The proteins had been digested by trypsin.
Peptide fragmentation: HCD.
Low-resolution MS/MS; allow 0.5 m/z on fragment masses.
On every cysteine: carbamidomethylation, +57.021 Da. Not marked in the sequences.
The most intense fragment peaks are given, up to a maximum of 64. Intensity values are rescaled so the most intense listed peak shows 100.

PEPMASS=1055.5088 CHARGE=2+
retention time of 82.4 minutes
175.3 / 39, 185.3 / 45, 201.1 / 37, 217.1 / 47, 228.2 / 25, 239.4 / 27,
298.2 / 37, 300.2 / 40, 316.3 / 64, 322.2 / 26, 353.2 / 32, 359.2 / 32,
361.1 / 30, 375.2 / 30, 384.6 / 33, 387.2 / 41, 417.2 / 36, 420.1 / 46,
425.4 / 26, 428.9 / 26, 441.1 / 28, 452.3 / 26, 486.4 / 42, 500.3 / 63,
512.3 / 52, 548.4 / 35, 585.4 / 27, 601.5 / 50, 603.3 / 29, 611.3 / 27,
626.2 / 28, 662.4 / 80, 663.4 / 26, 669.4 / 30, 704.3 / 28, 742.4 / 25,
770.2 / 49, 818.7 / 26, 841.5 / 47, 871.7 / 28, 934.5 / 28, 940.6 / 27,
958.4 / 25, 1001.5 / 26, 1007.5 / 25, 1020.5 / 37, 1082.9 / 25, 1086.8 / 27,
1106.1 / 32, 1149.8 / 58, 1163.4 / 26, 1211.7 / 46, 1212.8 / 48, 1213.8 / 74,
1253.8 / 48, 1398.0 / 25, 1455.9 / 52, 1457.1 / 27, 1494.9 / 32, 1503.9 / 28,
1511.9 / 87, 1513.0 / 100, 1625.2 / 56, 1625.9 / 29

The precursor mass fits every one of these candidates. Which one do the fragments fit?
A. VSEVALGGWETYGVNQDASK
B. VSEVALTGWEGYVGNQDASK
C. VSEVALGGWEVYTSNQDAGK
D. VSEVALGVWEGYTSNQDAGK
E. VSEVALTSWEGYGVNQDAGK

Choice A (VSEVALGGWETYGVNQDASK). b and y ions matched: 11 for A, 8 for B, 7 for C, 5 for D and 5 for E.

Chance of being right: 98%
Peak assignments:
- b3-H2O, 298.2
- b3, 316.3
- b5, 486.4
- y5, 548.4
- y6, 662.4
- y6 13C, 663.4
- y8, 818.7
- a9, 871.7
- y11, 1211.7
- y14, 1511.9
- y14 13C, 1513.0